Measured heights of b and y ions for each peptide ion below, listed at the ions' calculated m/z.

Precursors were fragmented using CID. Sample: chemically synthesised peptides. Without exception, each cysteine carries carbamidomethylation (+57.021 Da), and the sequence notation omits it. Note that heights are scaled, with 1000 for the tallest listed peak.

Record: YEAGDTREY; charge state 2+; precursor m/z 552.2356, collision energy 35
182.081 : 16 "y1"
293.113 : 544 "b2"
311.124 : 7 "y2"
342.153 : 1 "y5++"
364.150 : 110 "b3"
397.177 : 3 "b7++"
406.183 : 22 "y7++"
421.172 : 17 "b4"
461.699 : 71 "b8++"
467.225 : 31 "y3"
470.704 : 23 "y8++"
536.199 : 75 "b5"
568.273 : 130 "y4"
637.246 : 10 "b6"
683.299 : 49 "y5"
740.321 : 236 "y6"
793.348 : 47 "b7"
811.358 : 1000 "y7"
922.390 : 50 "b8"
940.401 : 35 "y8"

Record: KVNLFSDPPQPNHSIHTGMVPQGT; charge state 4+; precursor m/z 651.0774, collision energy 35
228.152 : 2 "b4++"
228.171 : 2 "b2"
305.146 : 2 "y3"
342.214 : 4 "b3"
345.203 : 2 "b6++"
402.198 : 36 "y4"
422.208 : 3 "y12+++"
451.243 : 17 "b8++"
455.298 : 19 "b4"
460.223 : 4 "y13+++"
464.221 : 4 "y9++"
492.253 : 9 "b13+++"
501.267 : 6 "y5"
521.263 : 9 "b14+++"
535.260 : 9 "y15+++"
563.798 : 56 "b10++"
564.279 : 56 "y11++"
567.611 : 11 "y16+++"
599.962 : 399 "y17+++"
602.366 : 25 "b5"
604.644 : 25 "b16+++"
632.307 : 27 "y6"
638.304 : 64 "y18+++"
638.327 : 64 "b17+++"
667.315 : 9 "y19+++"
689.329 : 14 "y7"
689.398 : 14 "b6"
689.830 : 14 "y13++"
701.014 : 23 "b19+++"
716.337 : 12 "y20+++"
734.037 : 141 "b20+++"
738.357 : 30 "y14++"
766.388 : 24 "b21+++"
781.392 : 21 "b14++"
790.376 : 12 "y8"
792.046 : 11 "y22+++"
802.386 : 11 "y15++"
804.425 : 1000 "b7"
825.069 : 17 "y23+++"
828.081 : 245 "b23+++"
837.934 : 16 "b15++"
850.912 : 16 "y16++"
899.439 : 17 "y17++"
901.478 : 23 "b8"
906.463 : 23 "b16++"
927.435 : 6 "y9"
985.498 : 3 "b18++"
998.531 : 3 "b9"
1000.468 : 4 "y19++"
1040.519 : 4 "y10"
1100.552 : 20 "b20++"
1126.589 : 13 "b10"
1127.551 : 8 "y11"
1130.544 : 1 "y21++"
1149.078 : 4 "b21++"
1187.566 : 1 "y22++"
1241.618 : 1 "b23++"
1337.685 : 1 "b12"
1474.744 : 1 "b13"
1674.860 : 1 "b15"

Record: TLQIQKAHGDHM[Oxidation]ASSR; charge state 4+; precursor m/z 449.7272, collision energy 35
175.095 : 3 "y3++"
175.119 : 3 "y1"
215.139 : 90 "b2"
235.443 : 1 "y6+++"
262.151 : 6 "y2"
273.785 : 1 "y7+++"
284.131 : 59 "y5++"
338.479 : 7 "y9+++"
343.198 : 28 "b3"
349.183 : 34 "y3"
352.661 : 56 "y6++"
356.721 : 4 "b6++"
362.158 : 11 "y10+++"
392.240 : 167 "b7++"
404.856 : 26 "y11+++"
410.174 : 19 "y7++"
410.551 : 19 "b11+++"
420.220 : 76 "y4"
438.685 : 57 "y8++"
456.282 : 5 "b4"
459.563 : 42 "b12+++"
460.769 : 5 "b8++"
483.242 : 36 "b13+++"
485.237 : 282 "y13+++"
489.280 : 1 "b9++"
507.215 : 70 "y9++"
512.253 : 7 "b14+++"
527.923 : 1000 "y14+++"
542.733 : 18 "y10++"
546.793 : 22 "b10++"
565.618 : 53 "y15+++"
567.255 : 20 "y5"
584.340 : 5 "b5"
606.781 : 49 "y11++"
615.323 : 115 "b11++"
670.810 : 20 "y12++"
688.841 : 2 "b12++"
704.314 : 5 "y6"
712.435 : 2 "b6"
724.359 : 1 "b13++"
727.352 : 1 "y13++"
783.472 : 3 "b7"
791.381 : 1 "y14++"
811.391 : 1 "b15++"
819.341 : 1 "y7"
876.363 : 2 "y8"
920.531 : 1 "b8"
1084.459 : 1 "y10"
1092.580 : 1 "b10"

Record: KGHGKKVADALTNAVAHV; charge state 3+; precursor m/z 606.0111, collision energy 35
186.124 : 25 "b2"
213.129 : 6 "y4++"
255.145 : 155 "y2"
318.701 : 24 "b6++"
323.183 : 49 "b3"
326.182 : 113 "y3"
356.193 : 24 "y7++"
368.235 : 67 "b7++"
380.204 : 24 "b4"
403.753 : 127 "b8++"
412.735 : 19 "y8++"
425.251 : 131 "y4"
448.253 : 43 "y9++"
461.267 : 364 "b9++"
496.288 : 330 "y5"
496.785 : 330 "b10++"
508.299 : 70 "b5"
541.285 : 96 "y11++"
553.327 : 459 "b11++"
590.820 : 107 "y12++"
610.331 : 44 "y6"
636.394 : 40 "b6"
654.867 : 29 "y13++"
660.873 : 118 "b13++"
696.391 : 128 "b14++"
711.378 : 520 "y7"
735.462 : 95 "b7"
745.926 : 319 "b15++"
747.425 : 105 "y15++"
781.444 : 1000 "b16++"
806.500 : 61 "b8"
815.955 : 96 "y16++"
824.462 : 170 "y8"
844.466 : 296 "y17++"
849.974 : 73 "b17++"
895.500 : 176 "y9"
921.526 : 37 "b9"
992.564 : 31 "b10"
1010.527 : 56 "y10"
1081.564 : 41 "y11"
1105.648 : 17 "b11"
1180.632 : 12 "y12"
1206.695 : 2 "b12"
1308.727 : 1 "y13"
1391.775 : 1 "b14"
1436.822 : 1 "y14"
1493.844 : 1 "y15"
1561.881 : 1 "b16"

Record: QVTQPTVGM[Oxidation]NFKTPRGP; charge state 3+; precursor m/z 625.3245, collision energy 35
173.092 : 1 "y2"
228.134 : 25 "b2"
264.150 : 2 "y5++"
328.198 : 8 "y6++"
329.182 : 27 "b3"
329.193 : 27 "y3"
401.732 : 7 "y7++"
426.246 : 37 "y4"
457.241 : 22 "b4"
458.754 : 11 "y8++"
527.294 : 48 "y5"
532.271 : 13 "y9++"
554.293 : 9 "b5"
560.782 : 229 "y10++"
610.316 : 38 "y11++"
655.341 : 22 "b6"
655.389 : 22 "y6"
660.840 : 32 "y12++"
674.340 : 3 "b12++"
709.366 : 1000 "y13++"
724.864 : 2 "b13++"
754.409 : 5 "b7"
773.390 : 49 "b14++"
773.396 : 49 "y14++"
802.457 : 9 "y7"
811.431 : 1 "b8"
823.920 : 701 "y15++"
851.441 : 1 "b15++"
873.454 : 11 "y16++"
916.500 : 5 "y8"
958.466 : 1 "b9"
1120.557 : 8 "y10"
1219.578 : 1 "b11"
1219.625 : 1 "y11"
1347.673 : 1 "b12"
1417.726 : 1 "y13"

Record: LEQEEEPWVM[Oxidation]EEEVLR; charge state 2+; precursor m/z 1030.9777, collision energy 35
288.203 : 6 "y2"
371.193 : 23 "b3"
387.271 : 37 "y3"
500.235 : 30 "b4"
516.314 : 47 "y4"
629.278 : 75 "b5"
645.357 : 43 "y5"
652.321 : 26 "y10++"
716.842 : 9 "y11++"
758.320 : 228 "b6"
774.399 : 79 "y6"
781.364 : 4 "y12++"
845.885 : 8 "y13++"
855.373 : 30 "b7"
909.914 : 117 "y14++"
921.435 : 266 "y7"
974.436 : 11 "y15++"
1020.503 : 54 "y8"
1041.452 : 11 "b8"
1140.521 : 127 "b9"
1206.582 : 25 "y9"
1287.556 : 47 "b10"
1303.635 : 1000 "y10"
1416.599 : 30 "b11"
1432.678 : 219 "y11"
1545.641 : 18 "b12"
1561.720 : 59 "y12"
1674.684 : 20 "b13"
1690.763 : 28 "y13"
1773.752 : 19 "b14"
1818.821 : 3 "y14"
1886.836 : 31 "b15"
1947.864 : 2 "y15"